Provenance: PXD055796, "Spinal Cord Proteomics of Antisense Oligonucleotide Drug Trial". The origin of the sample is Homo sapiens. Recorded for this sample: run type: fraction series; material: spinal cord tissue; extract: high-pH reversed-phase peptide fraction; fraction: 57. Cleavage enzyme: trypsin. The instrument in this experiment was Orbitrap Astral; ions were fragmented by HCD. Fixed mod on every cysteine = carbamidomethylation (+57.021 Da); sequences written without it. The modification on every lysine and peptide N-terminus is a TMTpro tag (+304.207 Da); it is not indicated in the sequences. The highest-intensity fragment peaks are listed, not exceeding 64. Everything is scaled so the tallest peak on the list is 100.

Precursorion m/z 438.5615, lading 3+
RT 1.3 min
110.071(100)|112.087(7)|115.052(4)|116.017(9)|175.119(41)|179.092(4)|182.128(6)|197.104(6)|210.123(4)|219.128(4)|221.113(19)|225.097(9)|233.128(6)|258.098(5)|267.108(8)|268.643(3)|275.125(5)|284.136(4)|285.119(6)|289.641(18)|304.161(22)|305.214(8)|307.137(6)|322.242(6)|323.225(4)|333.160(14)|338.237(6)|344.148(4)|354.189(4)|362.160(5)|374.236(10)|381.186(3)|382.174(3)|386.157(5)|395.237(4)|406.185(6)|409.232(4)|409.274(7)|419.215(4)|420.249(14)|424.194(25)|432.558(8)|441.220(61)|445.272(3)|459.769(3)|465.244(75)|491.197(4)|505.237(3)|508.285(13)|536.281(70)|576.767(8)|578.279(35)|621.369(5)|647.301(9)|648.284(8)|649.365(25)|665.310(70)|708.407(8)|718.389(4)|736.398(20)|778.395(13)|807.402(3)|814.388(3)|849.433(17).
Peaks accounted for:
| m/z | ion |
|---|---|
| 175.119 | y1 +R |
| 304.161 | y2 +E |
| 441.220 | y3 +H |
| 221.113 | y3^2 |
| 578.279 | y4 +H |
| 289.641 | y4^2 |
| 665.310 | y5 +S |
| 333.160 | y5^2 |
| 778.395 | y6 +L |
| 849.433 | y7 +A |
| 465.244 | b1 +C |
| 536.281 | b2 +A |
| 649.365 | b3 +L |
| 736.398 | b4 +S |
| 424.194 | y3-NH3 |
| 647.301 | y5-H2O |
| 648.284 | y5-NH3 |
| 381.186 | y6-NH3^2 |
| 718.389 | b4-H2O |
| 508.285 | a2 |
| 621.369 | a3 |
| 708.407 | a4 |
| 432.558 | parent-H2O^3 |
| 197.104 | internal SH-CO |
| 225.097 | internal SH |
| 267.108 | internal HE |
| 275.125 | internal HH |
| 491.197 | internal SHHE |
| 110.071 | immonium H |
| 112.087 | immonium R-NH3 |
| 305.214 | cleaved tag |
Best hit: CALSHHER [confident, 99%]
Elemental formula: C48[13C]7H89N17[15N]2O16S
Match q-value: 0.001
Protein match: Serotransferrin (TF, P02787)
Residues: 364-371
Organism: Homo sapiens
Cleavage: one end was not made by the enzyme
Order not shown by the fragments: none